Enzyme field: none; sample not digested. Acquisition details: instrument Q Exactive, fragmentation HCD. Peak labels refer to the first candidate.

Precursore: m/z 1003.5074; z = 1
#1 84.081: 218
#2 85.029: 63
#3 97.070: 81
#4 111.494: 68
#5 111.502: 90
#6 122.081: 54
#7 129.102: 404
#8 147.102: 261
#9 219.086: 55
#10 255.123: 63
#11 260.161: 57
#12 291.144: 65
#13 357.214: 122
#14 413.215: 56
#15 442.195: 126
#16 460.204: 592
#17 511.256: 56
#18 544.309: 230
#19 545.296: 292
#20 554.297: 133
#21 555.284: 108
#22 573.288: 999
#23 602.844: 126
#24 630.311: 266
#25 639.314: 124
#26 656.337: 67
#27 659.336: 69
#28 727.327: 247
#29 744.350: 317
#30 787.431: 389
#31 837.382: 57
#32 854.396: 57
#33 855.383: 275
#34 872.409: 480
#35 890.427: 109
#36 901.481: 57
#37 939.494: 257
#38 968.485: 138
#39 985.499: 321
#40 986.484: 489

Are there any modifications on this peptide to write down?
No, none to report.

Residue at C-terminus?
L/I = leucine or isoleucine.

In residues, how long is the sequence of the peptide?
9 residues in total.

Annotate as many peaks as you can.
84.081 is immonium K-NH3 | 260.161 is y2 | 357.214 is internal-KDI | 413.215 is y4-H2O | 442.195 is b4-H2O | 460.204 is b4 | 544.309 is y5 | 545.296 is a5 | 573.288 is b5 | 630.311 is b6 | 659.336 is y6 | 727.327 is b7-NH3 | 744.350 is b7 | 787.431 is y7 | 854.396 is b8-H2O | 855.383 is b8-NH3 | 872.409 is b8 | 985.499 is p-H2O | 986.484 is p-NH3

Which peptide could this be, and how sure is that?
SEKDIGNQL
P(correct): 99%

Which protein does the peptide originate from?
Transformation/transcription domain-associated protein (TRRAP, Q9Y4A5), residues 2580 to 2588.

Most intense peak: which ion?
The ion b5 accounts for m/z 573.288: the first 5 residues (SEKDI), charge 1+.

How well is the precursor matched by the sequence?
Compared with the calculated m/z (1003.5055), the error amounts to +1.9 ppm.